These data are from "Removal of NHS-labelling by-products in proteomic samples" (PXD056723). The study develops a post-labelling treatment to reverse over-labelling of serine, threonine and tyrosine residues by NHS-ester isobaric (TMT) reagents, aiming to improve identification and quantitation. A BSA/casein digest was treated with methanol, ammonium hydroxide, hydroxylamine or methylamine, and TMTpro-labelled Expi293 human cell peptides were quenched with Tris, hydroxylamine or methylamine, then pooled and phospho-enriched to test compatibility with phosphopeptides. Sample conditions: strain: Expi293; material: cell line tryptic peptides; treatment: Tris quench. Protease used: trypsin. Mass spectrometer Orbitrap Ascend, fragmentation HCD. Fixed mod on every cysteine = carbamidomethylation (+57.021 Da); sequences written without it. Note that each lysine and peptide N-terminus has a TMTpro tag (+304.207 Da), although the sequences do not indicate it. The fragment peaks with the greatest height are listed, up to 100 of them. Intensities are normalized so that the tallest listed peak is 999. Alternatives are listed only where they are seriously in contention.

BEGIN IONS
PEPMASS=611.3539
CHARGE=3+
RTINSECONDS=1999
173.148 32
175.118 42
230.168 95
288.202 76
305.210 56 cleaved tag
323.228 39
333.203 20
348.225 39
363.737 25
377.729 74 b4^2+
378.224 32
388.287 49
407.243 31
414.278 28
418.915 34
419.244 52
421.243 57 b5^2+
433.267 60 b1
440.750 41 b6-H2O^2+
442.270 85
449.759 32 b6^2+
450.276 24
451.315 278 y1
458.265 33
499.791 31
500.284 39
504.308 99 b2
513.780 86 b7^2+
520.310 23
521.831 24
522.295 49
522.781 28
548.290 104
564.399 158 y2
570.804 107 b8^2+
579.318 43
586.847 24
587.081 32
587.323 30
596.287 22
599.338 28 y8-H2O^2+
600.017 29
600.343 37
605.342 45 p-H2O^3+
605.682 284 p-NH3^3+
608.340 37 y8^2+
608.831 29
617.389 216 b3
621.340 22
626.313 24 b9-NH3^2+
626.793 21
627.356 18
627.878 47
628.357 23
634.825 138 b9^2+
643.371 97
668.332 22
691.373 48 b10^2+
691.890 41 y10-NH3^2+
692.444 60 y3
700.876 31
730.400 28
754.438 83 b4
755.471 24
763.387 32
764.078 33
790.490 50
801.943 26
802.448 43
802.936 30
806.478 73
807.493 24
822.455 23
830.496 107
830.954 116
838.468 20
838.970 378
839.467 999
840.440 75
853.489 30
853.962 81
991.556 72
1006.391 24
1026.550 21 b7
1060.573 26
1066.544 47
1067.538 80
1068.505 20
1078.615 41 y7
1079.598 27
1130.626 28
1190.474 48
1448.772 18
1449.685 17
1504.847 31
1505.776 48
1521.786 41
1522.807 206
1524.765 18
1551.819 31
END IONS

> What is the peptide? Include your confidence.
QALHSGQNQLK
ID confidence: firm, 99%

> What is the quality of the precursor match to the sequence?
Expected m/z 611.3593; deviation -8.9 ppm.

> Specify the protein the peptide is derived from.
Delta-1-pyrroline-5-carboxylate synthase (ALDH18A1, P54886, Homo sapiens), residues 139 to 149.

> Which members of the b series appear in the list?
b1, b2, b3, b4, b5, b6, b7, b8, b9 and b10.

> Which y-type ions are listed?
y1, y2, y3, y7 and y8.